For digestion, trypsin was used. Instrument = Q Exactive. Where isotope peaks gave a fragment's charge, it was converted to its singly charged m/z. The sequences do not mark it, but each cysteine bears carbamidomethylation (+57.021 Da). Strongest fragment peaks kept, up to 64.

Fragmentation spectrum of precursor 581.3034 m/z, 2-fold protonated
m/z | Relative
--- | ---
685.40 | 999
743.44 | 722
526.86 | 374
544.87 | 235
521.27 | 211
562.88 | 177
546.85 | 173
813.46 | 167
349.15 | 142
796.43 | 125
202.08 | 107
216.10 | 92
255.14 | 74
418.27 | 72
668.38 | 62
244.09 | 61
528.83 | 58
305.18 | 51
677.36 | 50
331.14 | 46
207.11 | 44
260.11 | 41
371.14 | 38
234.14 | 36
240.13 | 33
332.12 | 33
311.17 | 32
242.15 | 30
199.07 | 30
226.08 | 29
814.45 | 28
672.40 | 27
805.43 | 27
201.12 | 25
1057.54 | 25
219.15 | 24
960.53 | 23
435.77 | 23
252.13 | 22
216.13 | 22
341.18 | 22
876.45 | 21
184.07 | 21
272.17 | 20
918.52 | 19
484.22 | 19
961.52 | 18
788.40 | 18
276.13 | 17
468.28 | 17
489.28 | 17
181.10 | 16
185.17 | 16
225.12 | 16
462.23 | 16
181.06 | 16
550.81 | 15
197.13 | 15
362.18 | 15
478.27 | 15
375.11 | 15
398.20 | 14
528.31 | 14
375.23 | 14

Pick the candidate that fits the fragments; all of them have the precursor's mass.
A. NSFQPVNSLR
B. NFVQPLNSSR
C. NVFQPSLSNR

Option: A; peptide: NSFQPVNSLR. Ion matches (b and y): 7 for A, 0 for B and 1 for C.

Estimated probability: 99%
Fragment matches: y3 +SLR = 375.23 | y4 +N = 489.28 | y6 +PV = 685.40 | y7 +Q = 813.46 | y8 +F = 960.53 | b2 +NS = 202.08 | b3 +F = 349.15 | y6-NH3 = 668.38 | y7-NH3 = 796.43 | b2-H2O = 184.07 | b3-H2O = 331.14 | b3-NH3 = 332.12 | internal PVNS = 398.20